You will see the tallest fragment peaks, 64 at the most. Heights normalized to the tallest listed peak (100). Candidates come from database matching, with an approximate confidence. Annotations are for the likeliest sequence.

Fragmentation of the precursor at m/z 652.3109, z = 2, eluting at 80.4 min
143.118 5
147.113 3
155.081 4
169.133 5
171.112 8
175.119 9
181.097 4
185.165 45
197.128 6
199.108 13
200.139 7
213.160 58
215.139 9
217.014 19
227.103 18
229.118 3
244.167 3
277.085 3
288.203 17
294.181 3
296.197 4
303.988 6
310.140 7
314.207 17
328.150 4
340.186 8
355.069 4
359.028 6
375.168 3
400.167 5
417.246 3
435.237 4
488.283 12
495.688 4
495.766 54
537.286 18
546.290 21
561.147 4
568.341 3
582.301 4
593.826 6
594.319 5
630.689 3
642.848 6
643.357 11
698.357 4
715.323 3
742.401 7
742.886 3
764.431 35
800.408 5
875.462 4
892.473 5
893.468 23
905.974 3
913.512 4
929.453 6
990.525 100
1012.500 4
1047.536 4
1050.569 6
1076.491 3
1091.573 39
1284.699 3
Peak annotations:
y1+: 175.12
y3+: 435.24
y4+: 582.30
y6+: 800.41
y7+: 929.45
y8+: 1076.49
b3+: 375.17
a2+: 200.14
Suggested sequence: NLM(+15.99)EFAFPYR (90%)
Modified residues: oxidation on M3 | Monoisotopic mass: 1302.6067 Da | Precursor mass error: +0.4 ppm | Bond coverage: 6 of 9 | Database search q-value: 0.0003 | Protein: Retrotransposon-like protein 1 (RTL1, Q52QI2) | Position in protein: 797-806 | Observed mass: 1302.607 Da
Looks chimeric with: VLTPELYAELR (2+, m/z 652.37): b2+ 213.16, y2+ 288.20, b3+ 314.21, y3+ 417.25, y4+ 488.28, y6+ 764.43, y7+ 893.47, y8+ 990.53, y9+ 1091.57

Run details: Source organism: Bos taurus. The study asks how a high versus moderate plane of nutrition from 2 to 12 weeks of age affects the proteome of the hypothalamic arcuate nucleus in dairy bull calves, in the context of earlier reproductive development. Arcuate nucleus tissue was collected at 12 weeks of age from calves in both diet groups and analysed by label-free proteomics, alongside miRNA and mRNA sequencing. The sample: material: hypothalamic arcuate nucleus. Enzyme: trypsin. These are HCD spectra acquired on Q Exactive HF.